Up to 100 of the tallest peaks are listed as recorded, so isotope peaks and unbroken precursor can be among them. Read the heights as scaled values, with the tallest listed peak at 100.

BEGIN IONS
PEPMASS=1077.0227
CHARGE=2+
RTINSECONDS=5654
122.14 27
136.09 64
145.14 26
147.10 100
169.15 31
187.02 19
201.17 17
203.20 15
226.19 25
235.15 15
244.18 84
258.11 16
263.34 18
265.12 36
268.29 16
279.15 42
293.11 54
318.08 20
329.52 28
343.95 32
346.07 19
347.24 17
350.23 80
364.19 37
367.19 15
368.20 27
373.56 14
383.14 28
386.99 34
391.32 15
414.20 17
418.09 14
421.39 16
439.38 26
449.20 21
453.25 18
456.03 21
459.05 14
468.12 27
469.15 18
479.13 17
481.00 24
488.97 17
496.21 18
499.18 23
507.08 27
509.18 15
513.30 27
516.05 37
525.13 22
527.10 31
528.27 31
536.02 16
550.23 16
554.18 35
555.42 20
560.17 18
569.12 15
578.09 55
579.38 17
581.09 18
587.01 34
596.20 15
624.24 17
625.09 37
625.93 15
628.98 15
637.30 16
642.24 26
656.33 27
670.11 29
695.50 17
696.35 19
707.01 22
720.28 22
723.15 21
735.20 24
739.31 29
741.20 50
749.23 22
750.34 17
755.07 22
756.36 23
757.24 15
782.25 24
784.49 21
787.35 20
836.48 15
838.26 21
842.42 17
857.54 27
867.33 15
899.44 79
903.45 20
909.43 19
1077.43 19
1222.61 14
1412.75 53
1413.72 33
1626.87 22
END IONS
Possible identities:
1. EYAYDVPTSVEGSVQNGLPK	99%
Chemical formula: C95H145N23O34; Monoisotopic mass: 2152.0324 Da; Precursor mass error: -0.7 ppm; Bond coverage: 12 of 19; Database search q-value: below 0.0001; Source protein: Adhesion G protein-coupled receptor A3 (Adgra3, Q7TT36); Residues: 1178-1197; Taxon: Mus musculus; Measured neutral mass: 2152.031 Da
Fragment annotation:
- 147.10: y1+ +K
- 244.18: y2+ +P
- 414.20: y4+ +GL
- 656.33: y6+ +QN
- 842.42: y8+ +SV
- 899.44: y9+ +G
- 1412.75: y14+
- 707.01: y14++
- 756.36: y15++ +V
- 1626.87: y16+ +D
- 293.11: b2+ +EY
- 364.19: b3+ +A
- 527.10: b4+ +Y
- 642.24: b5+ +D
- 741.20: b6+ +V
- 838.26: b7+ +P
- 226.19: y2-H2O+
- 346.07: b3-H2O+
- 509.18: b4-H2O+
- 624.24: b5-H2O+
- 265.12: a2+
- 499.18: a4+
- 136.09: imm Y
- 1413.72: y14+ M+1

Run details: Material from Mus musculus was analysed. The study asks how the piRNA-guided protein MIWI2 directs de novo DNA methylation of young transposable elements in male foetal germ cells. Anti-HA affinity purifications from foetal testes of mice carrying HA-tagged SPOCD1 were compared with the same purification from wild-type testes to find SPOCD1-associated proteins, with lysates treated with benzonase. Conditions of this sample: material: foetal testis; time: embryonic day 16.5; genotype: wild type; treatment: benzonase; extract: anti-HA immunoprecipitation. Protein cleavage by trypsin. Peptides were fragmented with HCD and the spectra were recorded on Orbitrap Fusion Lumos. MS2 resolution: low (0.5 m/z tolerance).